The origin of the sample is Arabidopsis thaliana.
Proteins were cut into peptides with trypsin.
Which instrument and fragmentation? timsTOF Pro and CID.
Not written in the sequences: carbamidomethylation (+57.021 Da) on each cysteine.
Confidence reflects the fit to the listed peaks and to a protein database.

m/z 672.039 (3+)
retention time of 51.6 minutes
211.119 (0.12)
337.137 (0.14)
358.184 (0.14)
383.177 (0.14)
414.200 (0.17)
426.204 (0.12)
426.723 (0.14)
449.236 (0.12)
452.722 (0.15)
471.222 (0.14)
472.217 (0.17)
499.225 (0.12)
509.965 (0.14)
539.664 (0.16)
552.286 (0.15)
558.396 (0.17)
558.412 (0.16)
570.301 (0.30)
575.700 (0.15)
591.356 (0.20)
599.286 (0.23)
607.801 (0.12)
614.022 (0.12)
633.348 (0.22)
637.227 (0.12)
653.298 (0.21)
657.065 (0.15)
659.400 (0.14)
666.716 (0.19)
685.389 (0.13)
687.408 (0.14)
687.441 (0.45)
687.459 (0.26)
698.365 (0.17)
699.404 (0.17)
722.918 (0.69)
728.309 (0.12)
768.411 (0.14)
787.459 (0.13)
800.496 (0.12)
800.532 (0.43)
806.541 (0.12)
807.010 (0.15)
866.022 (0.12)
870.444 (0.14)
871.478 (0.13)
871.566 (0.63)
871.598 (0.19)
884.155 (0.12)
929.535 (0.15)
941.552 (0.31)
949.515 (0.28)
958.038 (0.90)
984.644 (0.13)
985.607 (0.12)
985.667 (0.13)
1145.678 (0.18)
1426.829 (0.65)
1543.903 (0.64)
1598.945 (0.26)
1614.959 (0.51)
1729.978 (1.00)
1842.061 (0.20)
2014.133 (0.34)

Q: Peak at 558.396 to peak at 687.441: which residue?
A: Gap 129.045: glutamate (E), residue mass 129.043.

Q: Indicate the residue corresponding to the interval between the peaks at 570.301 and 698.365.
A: The match is glutamine (Q): gap 128.064, residue mass 128.059.

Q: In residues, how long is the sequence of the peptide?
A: A total of 19 residues.

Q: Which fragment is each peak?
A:
m/z 558.396: y5
m/z 687.441: y6
m/z 800.532: y7
m/z 871.566: y8
m/z 984.644: y9
m/z 722.918: y13++
m/z 1543.903: y14
m/z 1614.959: y15
m/z 1729.978: y16
m/z 958.038: y18++
m/z 471.222: b5
m/z 570.301: b6
m/z 698.365: b7
m/z 870.444: b9
m/z 1426.829: y13-H2O
m/z 949.515: y18-NH3++
m/z 552.286: b6-H2O
m/z 414.200: internal-QDAV

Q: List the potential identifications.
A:
1. VGQDAVQATCIAIEVLAKK (99%)

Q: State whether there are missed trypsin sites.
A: 1 in total, after K18.

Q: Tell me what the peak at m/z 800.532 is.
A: The peak at m/z 800.532 is assigned to y7, which represents the last 7 residues (IEVLAKK), charge 1+.

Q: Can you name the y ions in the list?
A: y5, y6, y7, y8, y9, y13, y14, y15, y16 and y18.

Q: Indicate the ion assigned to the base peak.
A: The annotation at m/z 1729.978 is y16, which stands for the last 16 residues (DAVQATCIAIEVLAKK), charge 1+.